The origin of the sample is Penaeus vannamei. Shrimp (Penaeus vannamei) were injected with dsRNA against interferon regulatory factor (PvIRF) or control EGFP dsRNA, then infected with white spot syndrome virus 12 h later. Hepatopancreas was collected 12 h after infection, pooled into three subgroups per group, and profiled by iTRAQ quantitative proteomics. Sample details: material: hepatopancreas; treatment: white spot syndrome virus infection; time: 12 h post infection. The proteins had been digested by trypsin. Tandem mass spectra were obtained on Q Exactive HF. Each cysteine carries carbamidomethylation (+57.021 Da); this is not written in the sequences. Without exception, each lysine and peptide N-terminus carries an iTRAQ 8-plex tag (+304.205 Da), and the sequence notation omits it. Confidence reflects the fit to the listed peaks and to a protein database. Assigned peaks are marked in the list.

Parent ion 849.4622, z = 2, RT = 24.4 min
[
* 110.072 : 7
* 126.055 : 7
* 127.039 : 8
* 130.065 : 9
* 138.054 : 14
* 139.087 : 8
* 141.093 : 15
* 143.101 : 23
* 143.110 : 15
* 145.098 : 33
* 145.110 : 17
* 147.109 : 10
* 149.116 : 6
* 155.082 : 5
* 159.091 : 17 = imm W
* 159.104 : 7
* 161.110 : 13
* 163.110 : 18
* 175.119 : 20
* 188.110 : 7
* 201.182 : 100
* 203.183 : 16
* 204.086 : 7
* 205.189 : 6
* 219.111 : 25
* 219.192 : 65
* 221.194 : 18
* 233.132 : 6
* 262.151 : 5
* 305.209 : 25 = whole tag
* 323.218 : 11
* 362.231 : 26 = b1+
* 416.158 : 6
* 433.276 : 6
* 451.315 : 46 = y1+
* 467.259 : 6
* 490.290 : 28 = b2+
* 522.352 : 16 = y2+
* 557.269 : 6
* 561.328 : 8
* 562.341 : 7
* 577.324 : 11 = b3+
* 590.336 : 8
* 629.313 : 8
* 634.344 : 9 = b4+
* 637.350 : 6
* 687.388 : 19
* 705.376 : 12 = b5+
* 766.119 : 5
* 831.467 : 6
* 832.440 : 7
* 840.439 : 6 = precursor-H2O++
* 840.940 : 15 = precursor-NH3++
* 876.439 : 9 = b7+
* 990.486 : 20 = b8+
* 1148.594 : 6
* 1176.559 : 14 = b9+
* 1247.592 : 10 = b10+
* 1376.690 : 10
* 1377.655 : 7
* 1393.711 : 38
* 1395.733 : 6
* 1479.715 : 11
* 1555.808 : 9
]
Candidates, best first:
#1 GQSGAGNNWAK 0.99
Mods: only the fixed ones; Elemental formula: C59[13C]14H116N22[15N]2O22; Monoisotopic mass: 1696.9106 Da; Error: -0.5 ppm; Matched intensity: 28%; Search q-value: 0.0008; Precursor neutral mass: 1696.910 Da; Cleavage: one end was not made by the enzyme